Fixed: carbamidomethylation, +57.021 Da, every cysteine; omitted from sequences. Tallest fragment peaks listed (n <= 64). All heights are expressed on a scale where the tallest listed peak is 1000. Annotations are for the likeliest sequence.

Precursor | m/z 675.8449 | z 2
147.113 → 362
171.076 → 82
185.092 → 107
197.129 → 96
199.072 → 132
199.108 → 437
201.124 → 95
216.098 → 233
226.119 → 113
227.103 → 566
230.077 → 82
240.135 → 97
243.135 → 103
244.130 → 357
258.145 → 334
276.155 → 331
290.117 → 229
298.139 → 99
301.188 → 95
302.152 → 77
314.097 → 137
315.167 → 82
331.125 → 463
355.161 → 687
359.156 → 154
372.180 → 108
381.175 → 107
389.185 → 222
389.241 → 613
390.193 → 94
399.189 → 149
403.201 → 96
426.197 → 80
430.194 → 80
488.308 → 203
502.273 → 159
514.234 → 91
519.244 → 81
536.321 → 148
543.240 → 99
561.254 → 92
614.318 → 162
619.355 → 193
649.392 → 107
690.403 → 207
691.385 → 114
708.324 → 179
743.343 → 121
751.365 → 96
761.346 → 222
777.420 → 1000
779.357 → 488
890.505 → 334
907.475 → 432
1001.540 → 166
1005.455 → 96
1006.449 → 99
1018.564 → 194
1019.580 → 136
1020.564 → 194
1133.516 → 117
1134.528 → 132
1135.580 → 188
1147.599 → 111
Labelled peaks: 147.113 [y1 +K] | 276.155 [y2 +E] | 389.241 [y3 +L] | 649.392 [y5 +LF] | 907.475 [y7 +EE] | 1020.564 [y8 +I] | 1135.580 [y9 +D] | 216.098 [b2 +TN] | 331.125 [b3 +D] | 258.145 [y2-18] | 502.273 [y8-17^2+] | 199.072 [b2-17] | 314.097 [b3-17] | 426.197 [b4-18] | 519.244 [internal EELF]
Rank 1: TNDIEELFLEK (0.99)
Calculated monoisotopic mass: 1349.6715 Da | Precursor error: +2.8 ppm | Matched intensity: 29% | Cleavages seen: 7 of 10 | Residues the ladder does not order: T1-N2, L7-F8
Likely co-fragmented peptide: DKDTTFAPEQISAMVLEK, 3+, precursor 675.01. Ions: 244.130 [b2] | 359.156 [b3] | 488.308 [y4] | 561.254 [b5] | 708.324 [b6] | 777.420 [y7] | 779.357 [b7] | 890.505 [y8] | 1005.455 [b9] | 1018.564 [y9] | 1133.516 [b10] | 1147.599 [y10]

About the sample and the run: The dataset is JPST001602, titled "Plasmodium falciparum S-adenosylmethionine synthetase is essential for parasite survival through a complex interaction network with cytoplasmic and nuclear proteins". Cleavage enzyme: trypsin. The fragments were produced by HCD.